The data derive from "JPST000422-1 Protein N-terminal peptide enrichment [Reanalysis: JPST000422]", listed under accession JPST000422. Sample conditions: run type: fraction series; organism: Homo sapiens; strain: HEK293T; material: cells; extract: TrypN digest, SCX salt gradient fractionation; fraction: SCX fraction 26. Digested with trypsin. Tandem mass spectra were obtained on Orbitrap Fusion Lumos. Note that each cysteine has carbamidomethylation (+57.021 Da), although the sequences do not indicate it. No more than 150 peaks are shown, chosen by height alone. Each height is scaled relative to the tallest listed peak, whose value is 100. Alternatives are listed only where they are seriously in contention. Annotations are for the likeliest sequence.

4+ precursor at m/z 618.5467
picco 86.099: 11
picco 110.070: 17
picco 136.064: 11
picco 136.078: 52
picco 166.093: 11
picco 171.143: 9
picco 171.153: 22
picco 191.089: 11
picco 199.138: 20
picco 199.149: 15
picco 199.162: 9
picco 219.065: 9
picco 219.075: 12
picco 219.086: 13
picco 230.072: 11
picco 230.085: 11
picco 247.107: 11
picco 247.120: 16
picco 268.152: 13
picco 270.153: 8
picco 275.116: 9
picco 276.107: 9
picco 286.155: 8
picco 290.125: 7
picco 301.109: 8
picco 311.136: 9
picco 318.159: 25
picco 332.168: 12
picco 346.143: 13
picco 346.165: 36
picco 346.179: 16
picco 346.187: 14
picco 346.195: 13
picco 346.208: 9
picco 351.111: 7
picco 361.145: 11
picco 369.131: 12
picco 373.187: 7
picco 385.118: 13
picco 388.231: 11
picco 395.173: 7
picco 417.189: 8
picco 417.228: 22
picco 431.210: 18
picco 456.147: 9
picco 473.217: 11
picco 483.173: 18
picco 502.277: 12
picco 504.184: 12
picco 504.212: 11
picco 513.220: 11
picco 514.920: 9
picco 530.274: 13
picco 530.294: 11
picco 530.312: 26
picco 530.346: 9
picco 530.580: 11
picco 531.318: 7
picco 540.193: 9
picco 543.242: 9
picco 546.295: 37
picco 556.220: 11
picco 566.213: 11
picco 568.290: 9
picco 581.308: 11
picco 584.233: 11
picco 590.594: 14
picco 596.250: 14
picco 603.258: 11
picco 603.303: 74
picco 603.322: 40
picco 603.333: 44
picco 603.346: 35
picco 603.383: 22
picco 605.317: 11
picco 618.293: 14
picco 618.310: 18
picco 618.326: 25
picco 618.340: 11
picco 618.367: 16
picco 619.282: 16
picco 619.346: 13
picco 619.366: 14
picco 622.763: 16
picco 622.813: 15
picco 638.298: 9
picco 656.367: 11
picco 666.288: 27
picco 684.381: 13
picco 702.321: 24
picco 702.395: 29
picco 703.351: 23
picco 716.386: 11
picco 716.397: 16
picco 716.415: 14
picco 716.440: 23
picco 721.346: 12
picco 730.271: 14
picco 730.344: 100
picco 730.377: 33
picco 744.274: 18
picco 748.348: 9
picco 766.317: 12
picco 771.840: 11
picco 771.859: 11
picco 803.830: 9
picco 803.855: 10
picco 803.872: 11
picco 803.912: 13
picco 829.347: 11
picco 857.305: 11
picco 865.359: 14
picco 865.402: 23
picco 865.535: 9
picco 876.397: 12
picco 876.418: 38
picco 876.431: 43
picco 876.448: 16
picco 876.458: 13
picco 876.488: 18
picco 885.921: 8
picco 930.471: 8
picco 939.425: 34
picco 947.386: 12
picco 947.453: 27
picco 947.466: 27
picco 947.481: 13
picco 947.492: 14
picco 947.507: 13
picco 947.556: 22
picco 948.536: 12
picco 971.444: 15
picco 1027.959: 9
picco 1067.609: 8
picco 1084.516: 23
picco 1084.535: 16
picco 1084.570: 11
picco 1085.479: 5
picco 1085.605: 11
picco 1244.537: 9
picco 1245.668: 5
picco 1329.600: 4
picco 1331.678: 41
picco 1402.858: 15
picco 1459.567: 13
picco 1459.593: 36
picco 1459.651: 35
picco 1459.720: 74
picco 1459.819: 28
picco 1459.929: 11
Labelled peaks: y3 (388.231), y5 (546.295), y6 (603.322), y7 (716.397), y8 (876.431), y9 (947.466), y10 (1084.535), y11 (1244.537), y11++ (622.763), y12++ (666.288), y14 (1459.651), y14++ (730.344), y15++ (803.872), y16+++ (590.594), y19++ (1027.959), b2 (199.149), b3 (346.179), b4 (417.228), b5 (530.294), b7 (702.321), b8 (865.402), y9-NH3 (930.471), y14-H2O++ (721.346), y15-CH4SO++ (771.840), y16-H2O++ (876.397), a2 (171.153), internal-M[Oxidation]AL (332.168), internal-CHA (369.131), imm(L/I) (86.099), imm(H) (110.070), imm(Y) (136.078)
Leading candidate: VVM[Oxidation]ALGDYM[Oxidation]GASCHACIGGTNVR
Chance of being right: 90%
Other possibilities: none
PTMs: oxidation on M3 and oxidation on M9
Theoretical neutral mass: 2470.0862 Da
Mass error: +28.9 ppm
Intensity explained: 27%
Bonds covered: 16 of 22
Observed mass: 2470.158 Da